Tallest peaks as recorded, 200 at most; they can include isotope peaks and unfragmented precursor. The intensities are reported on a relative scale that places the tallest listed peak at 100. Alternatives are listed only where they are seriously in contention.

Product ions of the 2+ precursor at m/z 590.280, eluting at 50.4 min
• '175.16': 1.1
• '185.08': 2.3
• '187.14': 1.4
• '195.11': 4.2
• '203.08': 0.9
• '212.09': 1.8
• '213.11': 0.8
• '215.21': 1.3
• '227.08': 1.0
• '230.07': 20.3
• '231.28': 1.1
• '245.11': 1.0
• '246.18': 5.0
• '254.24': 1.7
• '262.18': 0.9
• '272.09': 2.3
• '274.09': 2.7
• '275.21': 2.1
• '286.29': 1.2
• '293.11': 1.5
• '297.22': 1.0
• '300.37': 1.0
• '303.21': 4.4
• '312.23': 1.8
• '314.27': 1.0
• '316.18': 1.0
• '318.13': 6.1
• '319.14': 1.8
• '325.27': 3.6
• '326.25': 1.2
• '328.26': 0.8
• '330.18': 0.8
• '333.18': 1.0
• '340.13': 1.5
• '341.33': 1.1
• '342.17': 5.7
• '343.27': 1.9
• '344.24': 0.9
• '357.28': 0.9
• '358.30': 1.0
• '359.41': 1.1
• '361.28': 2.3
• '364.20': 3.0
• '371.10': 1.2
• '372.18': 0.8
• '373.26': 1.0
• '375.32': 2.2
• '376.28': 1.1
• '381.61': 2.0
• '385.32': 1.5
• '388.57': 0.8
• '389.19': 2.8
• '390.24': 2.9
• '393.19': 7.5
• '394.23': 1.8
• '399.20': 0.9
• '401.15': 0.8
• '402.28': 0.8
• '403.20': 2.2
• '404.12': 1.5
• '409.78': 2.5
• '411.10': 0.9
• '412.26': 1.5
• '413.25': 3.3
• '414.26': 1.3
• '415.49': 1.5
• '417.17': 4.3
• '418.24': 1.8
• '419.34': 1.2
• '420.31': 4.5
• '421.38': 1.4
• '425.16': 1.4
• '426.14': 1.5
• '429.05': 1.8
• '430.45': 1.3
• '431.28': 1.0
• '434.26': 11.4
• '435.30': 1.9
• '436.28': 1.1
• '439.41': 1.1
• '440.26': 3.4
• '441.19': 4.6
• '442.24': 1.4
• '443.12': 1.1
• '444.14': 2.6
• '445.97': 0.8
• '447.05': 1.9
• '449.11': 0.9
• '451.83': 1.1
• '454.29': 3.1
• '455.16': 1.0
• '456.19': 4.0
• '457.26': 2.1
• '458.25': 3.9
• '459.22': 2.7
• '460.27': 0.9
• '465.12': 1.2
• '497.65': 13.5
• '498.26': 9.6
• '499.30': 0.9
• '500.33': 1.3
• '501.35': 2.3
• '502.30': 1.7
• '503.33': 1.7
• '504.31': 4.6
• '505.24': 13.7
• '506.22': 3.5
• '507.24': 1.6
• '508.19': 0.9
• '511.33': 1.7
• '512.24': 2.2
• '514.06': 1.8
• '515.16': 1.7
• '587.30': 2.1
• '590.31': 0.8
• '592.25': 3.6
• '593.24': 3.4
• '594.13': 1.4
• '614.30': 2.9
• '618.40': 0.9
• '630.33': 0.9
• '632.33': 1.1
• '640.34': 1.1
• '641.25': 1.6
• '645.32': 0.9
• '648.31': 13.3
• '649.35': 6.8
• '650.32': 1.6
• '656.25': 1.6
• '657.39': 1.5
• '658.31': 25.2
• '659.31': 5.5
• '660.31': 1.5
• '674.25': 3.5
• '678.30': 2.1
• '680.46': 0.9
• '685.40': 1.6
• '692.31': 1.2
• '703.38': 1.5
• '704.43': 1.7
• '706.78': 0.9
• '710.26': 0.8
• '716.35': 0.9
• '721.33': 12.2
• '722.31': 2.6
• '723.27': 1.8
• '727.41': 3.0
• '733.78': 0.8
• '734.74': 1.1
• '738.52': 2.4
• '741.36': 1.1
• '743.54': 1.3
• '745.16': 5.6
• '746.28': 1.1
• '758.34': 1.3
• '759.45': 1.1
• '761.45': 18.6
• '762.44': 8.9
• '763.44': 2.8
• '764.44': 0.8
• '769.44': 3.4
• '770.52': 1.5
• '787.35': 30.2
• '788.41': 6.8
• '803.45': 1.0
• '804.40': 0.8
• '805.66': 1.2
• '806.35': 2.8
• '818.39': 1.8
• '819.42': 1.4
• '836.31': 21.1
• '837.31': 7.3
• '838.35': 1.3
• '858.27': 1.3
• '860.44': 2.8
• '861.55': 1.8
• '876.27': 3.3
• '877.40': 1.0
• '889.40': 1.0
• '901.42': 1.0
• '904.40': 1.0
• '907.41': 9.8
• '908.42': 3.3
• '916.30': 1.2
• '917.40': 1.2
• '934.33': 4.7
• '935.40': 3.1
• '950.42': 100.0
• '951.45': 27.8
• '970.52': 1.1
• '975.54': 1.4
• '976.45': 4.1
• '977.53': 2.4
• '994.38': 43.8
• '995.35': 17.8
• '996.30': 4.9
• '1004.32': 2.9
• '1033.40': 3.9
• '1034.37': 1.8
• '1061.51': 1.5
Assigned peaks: y2+ +VK (246.18); y3+ +D (361.28); y5+ +PE (587.30); y6+ +A (658.31); y7+ +E (787.35); y8+ +Y (950.42); b2+ +TQ (230.07); b3+ +Y (393.19); b5+ +EA (593.24); b8+ +PED (934.33); b9+ +V (1033.40); y7-H2O+ (769.44); b4-NH3+ (505.24); b3+ 13C (394.23); b4-NH3+ 13C (506.22); b5+ 13C (594.13); y6+ 13C (659.31); y7-H2O+ 13C (770.52); y7+ 13C (788.41); b8+ 13C (935.40); y8+ 13C (951.45); b9+ 13C (1034.37)
Peptide: TQYEAPEDVK (0.85); or TQYEAEPDVK (0.10)
Two adjacent residues could be the other way round.
Matched intensity: 36%; Taxon: Bdellovibrio bacteriovorus; Precursor neutral mass: 1178.545 Da

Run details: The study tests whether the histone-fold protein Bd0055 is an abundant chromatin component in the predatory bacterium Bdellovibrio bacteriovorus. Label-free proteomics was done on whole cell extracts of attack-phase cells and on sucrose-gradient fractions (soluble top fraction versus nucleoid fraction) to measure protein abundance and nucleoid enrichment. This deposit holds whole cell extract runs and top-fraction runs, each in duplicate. Conditions of this sample: organism: Bdellovibrio bacteriovorus; material: cells; extract: sucrose gradient top fraction (soluble cytosolic proteins); method: LTQ Orbitrap Velos, CID, 120 min stepped gradient. Digestion enzyme: trypsin. The method of fragmentation was CID. Fragment masses are of low resolution, good to about 0.5 m/z.